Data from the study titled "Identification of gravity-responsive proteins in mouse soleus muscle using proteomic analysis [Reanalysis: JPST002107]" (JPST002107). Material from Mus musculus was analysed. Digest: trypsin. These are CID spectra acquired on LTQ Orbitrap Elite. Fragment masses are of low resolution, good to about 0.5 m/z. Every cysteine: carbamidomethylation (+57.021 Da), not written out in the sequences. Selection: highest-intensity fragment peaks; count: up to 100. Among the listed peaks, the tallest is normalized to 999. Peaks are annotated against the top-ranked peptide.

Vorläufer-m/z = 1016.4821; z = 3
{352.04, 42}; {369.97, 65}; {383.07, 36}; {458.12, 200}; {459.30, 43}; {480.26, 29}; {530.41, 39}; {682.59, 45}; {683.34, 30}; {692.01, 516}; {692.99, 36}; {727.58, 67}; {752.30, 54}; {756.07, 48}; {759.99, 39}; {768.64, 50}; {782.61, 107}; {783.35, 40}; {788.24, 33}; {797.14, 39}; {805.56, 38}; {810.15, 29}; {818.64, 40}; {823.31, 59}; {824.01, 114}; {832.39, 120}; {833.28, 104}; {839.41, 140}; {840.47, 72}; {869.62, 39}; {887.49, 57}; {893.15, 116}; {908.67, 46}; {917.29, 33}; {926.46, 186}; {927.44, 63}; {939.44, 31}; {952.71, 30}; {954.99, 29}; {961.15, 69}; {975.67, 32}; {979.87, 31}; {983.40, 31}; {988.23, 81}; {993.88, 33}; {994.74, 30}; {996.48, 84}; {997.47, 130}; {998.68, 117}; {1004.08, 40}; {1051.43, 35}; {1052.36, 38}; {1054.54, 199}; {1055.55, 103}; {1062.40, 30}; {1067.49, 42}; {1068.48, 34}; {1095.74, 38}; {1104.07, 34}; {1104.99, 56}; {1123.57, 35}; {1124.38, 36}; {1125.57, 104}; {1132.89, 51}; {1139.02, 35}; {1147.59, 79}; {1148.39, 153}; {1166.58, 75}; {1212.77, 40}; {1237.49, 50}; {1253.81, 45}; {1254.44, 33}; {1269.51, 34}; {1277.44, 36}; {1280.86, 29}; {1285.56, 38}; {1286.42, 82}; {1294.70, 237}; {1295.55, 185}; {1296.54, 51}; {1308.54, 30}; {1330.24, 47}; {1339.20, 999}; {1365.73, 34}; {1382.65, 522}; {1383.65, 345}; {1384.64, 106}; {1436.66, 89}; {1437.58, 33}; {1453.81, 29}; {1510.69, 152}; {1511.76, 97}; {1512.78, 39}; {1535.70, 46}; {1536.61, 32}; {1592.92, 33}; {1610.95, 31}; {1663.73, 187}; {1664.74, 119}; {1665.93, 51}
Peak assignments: no ion series assigned
Matches: unidentified
Neutral mass: 3046.424 Da